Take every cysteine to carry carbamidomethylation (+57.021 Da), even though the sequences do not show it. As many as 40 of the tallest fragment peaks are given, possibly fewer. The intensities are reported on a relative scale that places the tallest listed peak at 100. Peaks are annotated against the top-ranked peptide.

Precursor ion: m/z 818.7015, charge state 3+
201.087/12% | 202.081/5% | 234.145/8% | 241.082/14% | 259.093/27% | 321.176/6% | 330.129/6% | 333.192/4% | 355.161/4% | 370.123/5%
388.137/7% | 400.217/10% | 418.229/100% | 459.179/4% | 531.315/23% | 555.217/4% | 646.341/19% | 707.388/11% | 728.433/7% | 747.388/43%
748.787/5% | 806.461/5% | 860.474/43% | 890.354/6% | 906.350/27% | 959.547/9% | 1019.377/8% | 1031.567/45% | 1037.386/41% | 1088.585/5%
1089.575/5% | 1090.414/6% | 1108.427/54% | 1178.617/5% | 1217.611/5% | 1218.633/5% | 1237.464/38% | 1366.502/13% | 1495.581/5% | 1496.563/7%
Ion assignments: 234.145 -> y2 +SK; 321.176 -> y3 +S; 418.229 -> y4 +P; 531.315 -> y5 +I; 646.341 -> y6 +D; 747.388 -> y7 +T; 860.474 -> y8 +L; 959.547 -> y9 +V; 1088.585 -> y10 +E; 1217.611 -> y11 +E; 906.350 -> b8; 1037.386 -> b9 +M; 1108.427 -> b10 +A; 1237.464 -> b11 +E; 1366.502 -> b12 +E; 400.217 -> y4-H2O; 1019.377 -> b9-H2O; 1090.414 -> b10-H2O; 201.087 -> AE internal; 241.082 -> EE-H2O internal; 259.093 -> EE internal; 330.129 -> AEE internal; 355.161 -> PQE internal; 370.123 -> EEE-H2O internal; 388.137 -> EEE internal
Suggested sequence: M[+15.9949]PQESTTDMAEEEVLTDIPSSK (fairly high); else MPQESTTDM[+15.9949]AEEEVLTDIPSSK (very low)
Modifications: oxidation on M1
Precursor mass error: +0.0 ppm
Bond coverage: 13 of 21
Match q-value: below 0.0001
From protein: Conidiation-specific protein 6 (SMACR_03185, A0A8S9A3E4)
Protein positions: 70-91
Organism: Sordaria macrospora
Observed mass: 2453.083 Da
Order taken from the database: M1-D8, S21-K22

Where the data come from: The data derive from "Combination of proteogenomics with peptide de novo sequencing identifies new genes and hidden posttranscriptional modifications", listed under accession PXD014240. The origin of the sample is Sordaria macrospora. Recorded for this sample: strain: R19027 (wild type); genotype: wild type; genome: PRJNA391581; material: mycelium; time: 7 days; medium: BMM liquid medium; method: trypsin digestion, pH 8. Proteolytic enzyme: trypsin.